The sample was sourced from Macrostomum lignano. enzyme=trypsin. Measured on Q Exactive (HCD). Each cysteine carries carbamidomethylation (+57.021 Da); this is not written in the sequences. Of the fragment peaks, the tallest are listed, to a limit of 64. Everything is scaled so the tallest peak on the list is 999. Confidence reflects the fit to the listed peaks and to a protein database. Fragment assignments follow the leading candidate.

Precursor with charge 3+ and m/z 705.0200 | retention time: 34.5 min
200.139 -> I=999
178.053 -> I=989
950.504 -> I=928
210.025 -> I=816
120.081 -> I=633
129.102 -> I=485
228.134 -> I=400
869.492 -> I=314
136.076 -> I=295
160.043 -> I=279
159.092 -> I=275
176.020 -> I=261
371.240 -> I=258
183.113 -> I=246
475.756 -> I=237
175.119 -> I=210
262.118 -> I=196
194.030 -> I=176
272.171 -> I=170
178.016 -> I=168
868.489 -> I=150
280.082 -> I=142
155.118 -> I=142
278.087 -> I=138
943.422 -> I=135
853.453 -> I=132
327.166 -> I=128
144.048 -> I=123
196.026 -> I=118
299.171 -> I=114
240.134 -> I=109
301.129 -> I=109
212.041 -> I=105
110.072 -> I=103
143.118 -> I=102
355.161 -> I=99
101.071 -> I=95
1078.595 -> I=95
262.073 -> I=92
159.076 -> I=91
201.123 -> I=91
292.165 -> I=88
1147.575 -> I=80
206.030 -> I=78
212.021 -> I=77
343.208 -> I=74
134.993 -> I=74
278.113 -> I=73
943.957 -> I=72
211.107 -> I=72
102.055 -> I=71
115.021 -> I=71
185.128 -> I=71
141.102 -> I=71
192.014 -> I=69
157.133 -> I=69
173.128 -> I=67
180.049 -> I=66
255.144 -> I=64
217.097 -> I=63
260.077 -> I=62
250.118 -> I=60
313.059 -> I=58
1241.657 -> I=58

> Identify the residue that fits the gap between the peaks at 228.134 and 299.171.
gap=71.037; residue=alanine (A); residue mass=71.037

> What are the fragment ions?
  175.119 y1 +R
  272.171 y2 +P
  371.240 y3 +V
  853.453 y8
  950.504 y9 +P
  475.756 y9++
  1078.595 y10 +K
  1241.657 y11 +Y
  228.134 b2 +NL
  299.171 b3 +A
  255.144 y2-NH3
  211.107 b2-NH3
  200.139 a2
  101.071 Q immonium
  136.076 Y immonium
  159.092 W immonium

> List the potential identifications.
1. NLADGTWNYKPPQAADVPR, very high

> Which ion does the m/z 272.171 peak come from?
Assignment for m/z 272.171: y2, i.e. the last 2 residues (PR), charge 1+.

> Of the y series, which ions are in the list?
y1, y2, y3, y8, y9, y10 and y11.

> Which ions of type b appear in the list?
b2 and b3.